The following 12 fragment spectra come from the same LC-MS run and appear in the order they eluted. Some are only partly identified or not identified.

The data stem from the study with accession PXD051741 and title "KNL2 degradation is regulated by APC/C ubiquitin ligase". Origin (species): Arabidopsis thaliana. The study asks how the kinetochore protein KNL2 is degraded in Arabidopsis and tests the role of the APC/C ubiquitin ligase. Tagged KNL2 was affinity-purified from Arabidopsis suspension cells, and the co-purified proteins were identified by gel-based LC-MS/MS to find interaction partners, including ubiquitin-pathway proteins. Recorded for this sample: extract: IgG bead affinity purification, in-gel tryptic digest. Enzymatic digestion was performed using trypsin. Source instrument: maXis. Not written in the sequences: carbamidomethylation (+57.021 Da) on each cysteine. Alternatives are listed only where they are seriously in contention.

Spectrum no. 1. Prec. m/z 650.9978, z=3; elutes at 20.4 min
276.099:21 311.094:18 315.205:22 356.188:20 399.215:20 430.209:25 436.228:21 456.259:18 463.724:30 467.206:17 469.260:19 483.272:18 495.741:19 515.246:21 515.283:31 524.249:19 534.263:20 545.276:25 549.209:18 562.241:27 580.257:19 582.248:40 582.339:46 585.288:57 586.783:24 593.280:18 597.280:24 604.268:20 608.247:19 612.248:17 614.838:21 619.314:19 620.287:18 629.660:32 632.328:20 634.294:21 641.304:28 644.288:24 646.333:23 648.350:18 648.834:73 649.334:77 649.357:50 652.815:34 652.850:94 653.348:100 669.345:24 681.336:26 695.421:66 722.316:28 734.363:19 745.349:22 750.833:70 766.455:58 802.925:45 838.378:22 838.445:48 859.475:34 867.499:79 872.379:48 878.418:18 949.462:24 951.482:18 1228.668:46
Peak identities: 867.499: y8; 695.421: y6; 766.455: y7; 838.445: y15^2; 1228.668: y11; 582.339: y5; 802.925: y14^2; 629.660: prec-64^3; 276.099: b2; 614.838: y11^2; 436.228: int(VQHA); 483.272: y4
Possible identities:
1) M[Oxidation]QAM[Oxidation]TKPTYTAIVQHAK, near certain, 99%
Formula: C84H139N23O26S2; Precursor mass error: +0.6 ppm; Bond coverage: 8 of 16; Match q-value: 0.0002; Neutral mass: 1949.972 Da

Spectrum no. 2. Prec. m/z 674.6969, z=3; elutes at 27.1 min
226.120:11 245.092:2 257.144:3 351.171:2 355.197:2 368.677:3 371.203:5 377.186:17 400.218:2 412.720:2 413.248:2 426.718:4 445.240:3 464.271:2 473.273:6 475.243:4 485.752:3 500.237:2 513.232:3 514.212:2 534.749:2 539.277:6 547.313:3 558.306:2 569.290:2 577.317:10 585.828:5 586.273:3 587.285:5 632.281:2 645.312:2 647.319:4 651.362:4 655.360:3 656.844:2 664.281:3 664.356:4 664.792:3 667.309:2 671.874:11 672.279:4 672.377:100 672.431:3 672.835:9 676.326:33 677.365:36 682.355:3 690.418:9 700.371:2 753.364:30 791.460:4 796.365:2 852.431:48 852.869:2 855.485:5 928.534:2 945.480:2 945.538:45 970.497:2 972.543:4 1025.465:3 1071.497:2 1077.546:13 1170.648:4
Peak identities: 852.431: b8; 945.538: y9; 753.364: b7; 377.186: b7^2; 1077.546: b10; 577.317: y11-17^2; 690.418: y6; 539.277: b10^2; 473.273: y9^2; 585.828: y11^2; 587.285: int(PGTPAY); 475.243: b9^2; 791.460: y7; 1170.648: y11; 426.718: b8^2; 368.677: b7-17^2; 464.271: y9-18^2
Possible identities:
1) RGHVTSDVPQPGTPAYIVK, very likely, 90%
Formula: C90H144N26O27; Precursor mass error: -0.3 ppm; Bond coverage: 6 of 18; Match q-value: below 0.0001; Neutral mass: 2021.069 Da

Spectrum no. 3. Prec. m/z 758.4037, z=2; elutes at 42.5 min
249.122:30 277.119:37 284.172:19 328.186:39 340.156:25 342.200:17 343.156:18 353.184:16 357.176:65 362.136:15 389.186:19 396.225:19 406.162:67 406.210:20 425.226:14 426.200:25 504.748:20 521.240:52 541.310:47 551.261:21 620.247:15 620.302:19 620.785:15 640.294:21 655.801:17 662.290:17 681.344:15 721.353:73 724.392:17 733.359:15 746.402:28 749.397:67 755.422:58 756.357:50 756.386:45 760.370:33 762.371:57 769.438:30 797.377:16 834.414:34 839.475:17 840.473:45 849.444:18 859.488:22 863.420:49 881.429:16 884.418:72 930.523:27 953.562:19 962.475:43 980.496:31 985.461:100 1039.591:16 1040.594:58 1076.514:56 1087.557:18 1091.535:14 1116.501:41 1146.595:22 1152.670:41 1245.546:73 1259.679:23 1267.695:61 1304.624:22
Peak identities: 749.397: prec-18^2; 746.402: y7; 930.523: y9; 1259.679: y12; 1146.595: y11; 859.488: y8; 640.294: b6-17; 881.429: b8-18; 353.184: b3-17
Possible identities:
1) QQLSEALELAQGTK, very likely, 90%
Formula: C64H110N18O24; Precursor mass error: -0.8 ppm; Bond coverage: 5 of 13; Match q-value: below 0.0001; Neutral mass: 1514.793 Da

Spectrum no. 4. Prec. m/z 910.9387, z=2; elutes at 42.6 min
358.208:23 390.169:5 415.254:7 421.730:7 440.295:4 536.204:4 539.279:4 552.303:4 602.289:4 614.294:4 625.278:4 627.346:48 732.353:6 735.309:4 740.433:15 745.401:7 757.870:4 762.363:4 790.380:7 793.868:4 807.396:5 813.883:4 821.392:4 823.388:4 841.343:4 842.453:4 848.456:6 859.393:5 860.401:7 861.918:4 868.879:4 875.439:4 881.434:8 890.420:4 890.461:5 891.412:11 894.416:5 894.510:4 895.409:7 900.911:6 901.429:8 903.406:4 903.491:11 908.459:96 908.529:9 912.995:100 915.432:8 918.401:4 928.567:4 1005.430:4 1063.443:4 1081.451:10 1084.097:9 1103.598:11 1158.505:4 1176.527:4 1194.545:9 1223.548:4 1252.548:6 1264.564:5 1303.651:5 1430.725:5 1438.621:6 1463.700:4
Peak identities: 627.346: y6; 358.208: y3; 740.433: y7; 903.491: y8; 1081.451: b9; 1194.545: b10; 1303.651: y12; 390.169: b3; 918.401: b8; 1063.443: b9-18; 1176.527: b10-18
Possible identities:
1) IEM[Oxidation]QGDDLYLPTAPNK, very likely, 90%
Formula: C79H125N19O28S; Precursor mass error: -1.8 ppm; Bond coverage: 6 of 15; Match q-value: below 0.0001; Neutral mass: 1819.863 Da

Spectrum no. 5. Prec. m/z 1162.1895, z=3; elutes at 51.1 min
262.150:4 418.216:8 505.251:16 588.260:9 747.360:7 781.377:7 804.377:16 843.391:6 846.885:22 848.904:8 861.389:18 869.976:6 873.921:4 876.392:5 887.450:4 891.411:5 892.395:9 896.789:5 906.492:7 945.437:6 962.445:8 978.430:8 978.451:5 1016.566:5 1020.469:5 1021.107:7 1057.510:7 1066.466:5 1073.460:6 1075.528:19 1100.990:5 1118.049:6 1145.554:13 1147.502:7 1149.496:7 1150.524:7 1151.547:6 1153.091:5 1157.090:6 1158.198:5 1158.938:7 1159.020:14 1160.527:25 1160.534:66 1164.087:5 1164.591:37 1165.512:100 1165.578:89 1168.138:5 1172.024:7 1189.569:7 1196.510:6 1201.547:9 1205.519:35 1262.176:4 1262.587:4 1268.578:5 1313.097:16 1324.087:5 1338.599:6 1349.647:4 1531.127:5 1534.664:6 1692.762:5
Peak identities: 1205.519: y23^2; 846.885: y17^2; 1075.528: b11; 861.389: b9; 804.377: y7; 505.251: y4; 588.260: b6; 962.445: b10; 978.430: y9; 418.216: y3; 1149.496: y11-17; 747.360: y6; 1057.510: b11-18; 1189.569: b12; 843.391: b9-18; 1338.599: y13; 1196.510: y23-18^2; 1692.762: y17; 891.411: y8
Possible identities:
1) NTSDGISSVTINTNDCLPDAAATTSSSGNQSGWR, very likely, 90%
Formula: C139H222N44O59S; Precursor mass error: +0.6 ppm; Bond coverage: 13 of 33; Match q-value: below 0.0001; Neutral mass: 3483.547 Da

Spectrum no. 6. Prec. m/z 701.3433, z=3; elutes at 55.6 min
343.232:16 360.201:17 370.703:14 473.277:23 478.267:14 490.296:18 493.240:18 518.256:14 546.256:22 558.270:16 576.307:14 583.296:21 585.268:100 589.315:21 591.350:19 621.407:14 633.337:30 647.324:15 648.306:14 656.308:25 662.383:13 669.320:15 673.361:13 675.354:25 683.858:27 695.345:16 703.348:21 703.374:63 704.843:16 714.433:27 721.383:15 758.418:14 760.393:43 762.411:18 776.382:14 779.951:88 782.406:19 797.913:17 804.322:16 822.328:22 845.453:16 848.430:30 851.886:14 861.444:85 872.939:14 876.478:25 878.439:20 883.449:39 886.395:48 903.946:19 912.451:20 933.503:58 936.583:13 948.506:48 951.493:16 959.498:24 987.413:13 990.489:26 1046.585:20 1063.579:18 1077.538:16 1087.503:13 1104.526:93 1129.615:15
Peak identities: 933.503: y9; 876.478: y8; 473.277: y4-17; 822.328: b8; 1046.585: y10; 878.439: y17^2; 591.350: y5; 490.296: y4; 804.322: b8-18; 343.232: y3; 695.345: prec-18^3; 662.383: y6
Possible identities:
1) MQSSDSSVYAIGDVATFPVK, very likely, 90%
Formula: C92H144N22O32S; Precursor mass error: +2.0 ppm; Bond coverage: 9 of 19; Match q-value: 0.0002; Neutral mass: 2101.008 Da

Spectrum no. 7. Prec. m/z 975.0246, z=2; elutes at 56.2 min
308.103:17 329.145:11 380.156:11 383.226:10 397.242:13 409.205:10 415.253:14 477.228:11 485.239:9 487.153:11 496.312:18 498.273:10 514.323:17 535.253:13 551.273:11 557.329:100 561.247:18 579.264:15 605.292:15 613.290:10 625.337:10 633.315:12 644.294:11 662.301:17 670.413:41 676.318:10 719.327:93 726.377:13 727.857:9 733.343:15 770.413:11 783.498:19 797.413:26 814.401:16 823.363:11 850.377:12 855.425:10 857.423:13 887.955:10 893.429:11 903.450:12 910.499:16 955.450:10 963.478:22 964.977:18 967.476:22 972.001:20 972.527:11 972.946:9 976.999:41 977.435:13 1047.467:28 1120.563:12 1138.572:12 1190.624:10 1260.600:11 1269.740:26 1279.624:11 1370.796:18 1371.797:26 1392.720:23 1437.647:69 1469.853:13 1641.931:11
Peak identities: 557.329: y5; 670.413: y6; 1269.740: y12; 1371.797: y13 M+1; 1392.720: b13; 783.498: y7; 561.247: b5-18; 1370.796: y13; 308.103: b2; 662.301: b6-18; 579.264: b5; 1469.853: y14; 850.377: b8-18; 1279.624: b12; 1641.931: y16
Possible identities:
1) FCATVTSTGQLILPEALK, very likely, 90%
Formula: C87H145N21O27S; Precursor mass error: +0.4 ppm; Bond coverage: 7 of 17; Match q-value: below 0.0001; Neutral mass: 1948.035 Da

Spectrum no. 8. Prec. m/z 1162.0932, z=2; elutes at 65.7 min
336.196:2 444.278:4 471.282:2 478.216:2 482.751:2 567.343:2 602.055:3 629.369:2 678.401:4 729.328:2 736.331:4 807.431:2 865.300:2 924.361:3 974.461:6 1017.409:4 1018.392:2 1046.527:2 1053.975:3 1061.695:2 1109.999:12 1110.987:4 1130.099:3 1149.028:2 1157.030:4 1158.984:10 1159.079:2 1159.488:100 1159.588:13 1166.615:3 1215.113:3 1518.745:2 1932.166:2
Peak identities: 974.461: b11; 678.401: y6; 444.278: y4; 1130.099: prec-64^2; 807.431: y7; 729.328: b8-18
Possible identities:
1) [Acetyl]-AAAM[Oxidation]VSSAGGLLAMLNEPHPSLK, toss-up, 60%
2) another sequence or form, toss-up, 40%
Neutral mass: 2322.172 Da

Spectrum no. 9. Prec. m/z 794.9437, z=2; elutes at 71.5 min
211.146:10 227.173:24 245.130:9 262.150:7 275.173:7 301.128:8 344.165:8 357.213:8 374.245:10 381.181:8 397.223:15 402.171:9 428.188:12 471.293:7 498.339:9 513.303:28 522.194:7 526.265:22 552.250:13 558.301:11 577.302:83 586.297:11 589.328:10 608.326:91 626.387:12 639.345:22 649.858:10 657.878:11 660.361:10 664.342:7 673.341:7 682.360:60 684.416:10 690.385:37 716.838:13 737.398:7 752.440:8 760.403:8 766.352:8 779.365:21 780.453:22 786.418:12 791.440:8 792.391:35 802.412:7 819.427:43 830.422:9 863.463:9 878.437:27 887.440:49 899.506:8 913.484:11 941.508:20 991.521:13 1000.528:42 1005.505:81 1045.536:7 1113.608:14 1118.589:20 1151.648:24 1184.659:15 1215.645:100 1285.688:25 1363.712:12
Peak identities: 1215.645: y10; 608.326: y10^2; 577.302: y5; 1005.505: y8; 819.427: y7; 690.385: y6; 513.303: y5-64; 1151.648: y10-64; 227.173: b2; 526.265: int(PLWE); 941.508: y8-64; 1118.589: y9; 397.223: int(PLW); 626.387: y6-64; 374.245: b3; 211.146: int(PL); 245.130: int(FP); 752.440: b6-18; 899.506: b7; 381.181: y3; 344.165: int(PVM[Oxidation]); 471.293: b4; 673.341: y11-17^2; 802.412: y7-17
Possible identities:
1) LLFPLWELPVM[Oxidation]SK, near certain, 99%
Formula: C78H121N15O18S; Precursor mass error: -0.4 ppm; Bond coverage: 8 of 12; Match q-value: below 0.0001; Neutral mass: 1587.873 Da
Likely interfering peptide: WNTALIGLMTYFR, 2+, precursor 793.41. Ions: 301.128: b2; 586.297: b5; 830.422: y6; 887.440: y7; 1000.528: b9; 1113.608: y9; 1285.688: y11

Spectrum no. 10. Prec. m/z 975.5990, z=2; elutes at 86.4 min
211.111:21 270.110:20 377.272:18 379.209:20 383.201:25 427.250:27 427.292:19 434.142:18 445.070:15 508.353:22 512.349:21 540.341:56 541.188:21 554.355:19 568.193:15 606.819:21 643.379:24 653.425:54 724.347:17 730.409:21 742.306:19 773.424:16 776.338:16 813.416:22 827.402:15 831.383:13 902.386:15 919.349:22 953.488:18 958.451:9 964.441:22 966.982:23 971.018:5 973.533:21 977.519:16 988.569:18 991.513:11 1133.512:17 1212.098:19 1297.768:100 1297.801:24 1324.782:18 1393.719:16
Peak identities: 1297.768: y12; 540.341: b5; 653.425: b6; 988.569: y9
Possible identities:
1) VLLDVLPIVLNDVTVLSK, toss-up, 60%
2) another sequence or form, toss-up, 40%
Neutral mass: 1949.183 Da

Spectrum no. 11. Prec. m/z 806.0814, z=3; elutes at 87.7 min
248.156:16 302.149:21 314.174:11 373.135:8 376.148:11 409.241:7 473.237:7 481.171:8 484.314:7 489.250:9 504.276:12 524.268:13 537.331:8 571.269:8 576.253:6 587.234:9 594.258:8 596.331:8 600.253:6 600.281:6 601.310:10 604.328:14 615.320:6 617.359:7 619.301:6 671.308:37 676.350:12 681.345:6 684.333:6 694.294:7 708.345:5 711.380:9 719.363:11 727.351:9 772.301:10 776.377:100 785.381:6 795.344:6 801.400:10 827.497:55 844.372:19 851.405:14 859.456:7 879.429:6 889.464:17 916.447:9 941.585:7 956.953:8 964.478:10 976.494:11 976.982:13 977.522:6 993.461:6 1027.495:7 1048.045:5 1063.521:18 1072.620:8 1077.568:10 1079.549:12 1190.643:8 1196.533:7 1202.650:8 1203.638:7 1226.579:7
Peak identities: 776.377: y8; 1063.521: y11; 889.464: y9; 248.156: y2; 851.405: b8; 604.328: y6; 719.363: y7; 976.494: y10; 1077.568: b10; 964.478: b9; 373.135: int(GDAE); 481.171: b4; 594.258: b5; 1190.643: b11; 859.456: y17-18^2; 1226.579: y12; 576.253: b5-18
Possible identities:
1) YAMDLSGLLLLYSSLGDAEGVTK, near certain, 99%
Formula: C108H174N24O36S; Precursor mass error: -0.8 ppm; Bond coverage: 13 of 22; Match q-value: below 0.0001; Neutral mass: 2415.222 Da

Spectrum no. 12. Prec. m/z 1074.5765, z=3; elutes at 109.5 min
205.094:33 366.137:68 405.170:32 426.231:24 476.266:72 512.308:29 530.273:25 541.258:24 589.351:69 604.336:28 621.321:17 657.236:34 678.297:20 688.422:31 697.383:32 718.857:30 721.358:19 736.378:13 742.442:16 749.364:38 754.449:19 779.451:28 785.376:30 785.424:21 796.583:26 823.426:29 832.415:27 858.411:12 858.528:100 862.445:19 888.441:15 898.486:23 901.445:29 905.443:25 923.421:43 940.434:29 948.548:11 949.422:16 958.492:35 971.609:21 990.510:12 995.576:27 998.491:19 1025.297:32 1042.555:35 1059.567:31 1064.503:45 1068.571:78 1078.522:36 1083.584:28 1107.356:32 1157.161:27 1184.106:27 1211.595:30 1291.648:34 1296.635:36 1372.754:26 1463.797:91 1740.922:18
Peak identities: 858.528: y8; 1463.797: y13; 1068.571: b11; 476.266: y4; 589.351: y5; 697.383: b7; 688.422: y6; 971.609: y9; 1740.922: b17-18
Possible identities:
1) GINLDLASNGISLFETLFSEELGLVLEISK, very likely, 90%
Formula: C146H237N33O48; Precursor mass error: -1.3 ppm; Bond coverage: 8 of 29; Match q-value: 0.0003; Neutral mass: 3220.708 Da